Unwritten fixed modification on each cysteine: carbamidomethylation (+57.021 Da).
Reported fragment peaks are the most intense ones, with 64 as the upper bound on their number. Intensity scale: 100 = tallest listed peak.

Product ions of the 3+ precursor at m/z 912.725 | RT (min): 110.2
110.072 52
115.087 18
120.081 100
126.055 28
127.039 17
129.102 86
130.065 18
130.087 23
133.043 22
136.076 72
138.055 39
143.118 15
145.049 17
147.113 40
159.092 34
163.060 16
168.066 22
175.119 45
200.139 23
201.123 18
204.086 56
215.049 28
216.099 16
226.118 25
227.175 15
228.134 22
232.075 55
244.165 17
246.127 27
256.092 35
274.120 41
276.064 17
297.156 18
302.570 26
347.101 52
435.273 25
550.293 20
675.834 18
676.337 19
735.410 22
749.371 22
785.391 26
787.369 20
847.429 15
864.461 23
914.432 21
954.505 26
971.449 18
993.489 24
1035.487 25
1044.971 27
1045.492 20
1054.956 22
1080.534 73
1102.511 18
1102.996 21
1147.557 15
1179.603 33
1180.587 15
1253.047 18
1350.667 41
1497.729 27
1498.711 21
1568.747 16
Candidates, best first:
  ACDWDFDEEAFGNVSEEGKDFIR, probability 99%
Modifications: only the fixed ones
Calculated monoisotopic mass: 2735.1446 Da
Backbone bonds with an ion: 15 of 22
Precursor neutral mass: 2735.153 Da
Peak identities: y1 175.119, y3 435.273, y4 550.293, y6 735.410, y7 864.461, y8 993.489, y9 1080.534, y10 1179.603, y12 1350.667, y12^2+ 675.834, y13 1497.729, y13^2+ 749.371, y14 1568.747, y17^2+ 971.449, y18^2+ 1044.971, y21^2+ 1253.047, b2 232.075, b3 347.101, y7-NH3 847.429, imm. F 120.081, imm. C(cam) 133.043, imm. W 159.092, y12^2+ 13C 676.337

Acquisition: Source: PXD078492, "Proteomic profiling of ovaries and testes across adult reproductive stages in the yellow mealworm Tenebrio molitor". Origin (species): Tenebrio molitor. The study profiles the proteomes of adult yellow mealworm gonads to follow reproductive ageing. Ovaries and testes were taken from one eclosion cohort at 1, 20 and 50 days after eclosion: newly emerged adults, peak oviposition and post-peak. Sample details: material: ovary; time: 1 days post-eclosion. Digestion protease: trypsin. Note that the data were acquired on Q Exactive HF with HCD fragmentation.